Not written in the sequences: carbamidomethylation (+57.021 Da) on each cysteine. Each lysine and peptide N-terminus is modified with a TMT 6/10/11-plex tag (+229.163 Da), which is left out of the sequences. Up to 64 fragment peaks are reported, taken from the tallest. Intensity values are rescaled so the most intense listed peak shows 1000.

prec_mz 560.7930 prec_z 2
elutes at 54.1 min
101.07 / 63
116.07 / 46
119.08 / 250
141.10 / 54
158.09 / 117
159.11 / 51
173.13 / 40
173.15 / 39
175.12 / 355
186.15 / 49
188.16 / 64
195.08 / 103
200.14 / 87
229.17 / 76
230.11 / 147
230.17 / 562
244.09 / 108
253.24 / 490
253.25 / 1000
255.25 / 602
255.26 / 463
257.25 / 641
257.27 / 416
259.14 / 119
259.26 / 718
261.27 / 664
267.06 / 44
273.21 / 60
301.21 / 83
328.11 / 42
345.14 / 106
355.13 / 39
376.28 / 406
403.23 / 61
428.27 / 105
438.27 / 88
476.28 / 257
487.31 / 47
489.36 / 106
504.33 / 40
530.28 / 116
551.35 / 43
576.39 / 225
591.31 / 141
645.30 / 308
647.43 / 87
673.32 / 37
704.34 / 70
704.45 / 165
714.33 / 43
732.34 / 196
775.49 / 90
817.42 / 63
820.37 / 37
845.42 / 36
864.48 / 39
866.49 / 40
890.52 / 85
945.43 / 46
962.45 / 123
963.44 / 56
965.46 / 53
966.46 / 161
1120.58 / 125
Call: ANDDSLTR
Assignment confidence: very strong, 99%
Theoretical neutral mass: 1119.5723 Da
Bonds covered: 6 of 7
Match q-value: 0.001
Measured neutral mass: 1119.571 Da
Explained peaks:
101.07 / 63 <?>
116.07 / 46 <?>
119.08 / 250 <?>
141.10 / 54 <?>
158.09 / 117 <y1-NH3>
159.11 / 51 <?>
173.13 / 40 <?>
173.15 / 39 <?>
175.12 / 355 <y1>
186.15 / 49 <?>
188.16 / 64 <?>
195.08 / 103 <?>
200.14 / 87 <?>
229.17 / 76 <?>
230.11 / 147 <?>
230.17 / 562 <whole tag>
244.09 / 108 <?>
253.24 / 490 <?>
253.25 / 1000 <?>
255.25 / 602 <?>
255.26 / 463 <?>
257.25 / 641 <?>
257.27 / 416 <?>
259.14 / 119 <y2-NH3>
259.26 / 718 <?>
261.27 / 664 <?>
267.06 / 44 <?>
273.21 / 60 <a1>
301.21 / 83 <b1>
328.11 / 42 <?>
345.14 / 106 <?>
355.13 / 39 <?>
376.28 / 406 <?>
403.23 / 61 <?>
428.27 / 105 <?>
438.27 / 88 <?>
476.28 / 257 <y4>
487.31 / 47 <?>
489.36 / 106 <?>
504.33 / 40 <?>
530.28 / 116 <b3>
551.35 / 43 <?>
576.39 / 225 <?>
591.31 / 141 <y5>
645.30 / 308 <b4>
647.43 / 87 <?>
673.32 / 37 <?>
704.34 / 70 <a5>
704.45 / 165 <?>
714.33 / 43 <b5-H2O>
732.34 / 196 <b5>
775.49 / 90 <?>
817.42 / 63 <a6>
820.37 / 37 <y7>
845.42 / 36 <b6>
864.48 / 39 <?>
866.49 / 40 <?>
890.52 / 85 <?>
945.43 / 46 <?>
962.45 / 123 <?>
963.44 / 56 <?>
965.46 / 53 <?>
966.46 / 161 <?>
1120.58 / 125 <precursor>

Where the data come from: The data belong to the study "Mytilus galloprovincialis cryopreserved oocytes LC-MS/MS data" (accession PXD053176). organism=Mytilus galloprovincialis. Sample details: material: oocytes; multiplexed conditions: seawater control, DMSO 1.5 M, ethylene glycol 1.5 M, each cryoprotectant with flash freezing or monitored slow freezing; fraction: 1. Proteins were proteolysed with trypsin. Measurements were performed with LTQ Orbitrap Elite as the instrument.